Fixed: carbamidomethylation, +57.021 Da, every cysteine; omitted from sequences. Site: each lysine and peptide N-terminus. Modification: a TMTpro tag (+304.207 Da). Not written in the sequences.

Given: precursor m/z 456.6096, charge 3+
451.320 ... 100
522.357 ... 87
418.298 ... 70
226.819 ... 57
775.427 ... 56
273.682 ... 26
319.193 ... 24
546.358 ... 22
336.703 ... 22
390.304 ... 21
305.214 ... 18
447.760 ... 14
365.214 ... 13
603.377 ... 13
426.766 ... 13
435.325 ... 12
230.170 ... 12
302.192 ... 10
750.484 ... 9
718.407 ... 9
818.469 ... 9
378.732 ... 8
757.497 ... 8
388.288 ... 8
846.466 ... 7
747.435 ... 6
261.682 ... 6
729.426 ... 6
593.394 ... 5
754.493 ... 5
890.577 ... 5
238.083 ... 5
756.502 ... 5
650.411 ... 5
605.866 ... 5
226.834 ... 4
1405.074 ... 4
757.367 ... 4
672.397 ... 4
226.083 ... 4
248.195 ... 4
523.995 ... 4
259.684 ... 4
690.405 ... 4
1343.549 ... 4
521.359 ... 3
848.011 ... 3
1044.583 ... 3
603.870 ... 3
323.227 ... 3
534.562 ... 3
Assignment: IQGS(fo)GAAK (high)
Modifications: formylation on S4; Error: +0.3 ppm; Matched intensity: 58%; Backbone bonds with an ion: 7 of 7; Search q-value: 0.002
Fragment matches: y1+ at 451.320; y2+ at 522.357; y2++ at 261.682; y3+ at 593.394; y4+ at 650.411; b1+ at 418.298; b2+ at 546.358; b3+ at 603.377; b4+ at 718.407; b5+ at 775.427; b6+ at 846.466; y5-H2O+ at 747.435; a1+ at 390.304; a4+ at 690.405; a6+ at 818.469; tag ion at 305.214

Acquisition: Protease for the digest: trypsin. MS/MS acquired on Orbitrap Fusion Lumos.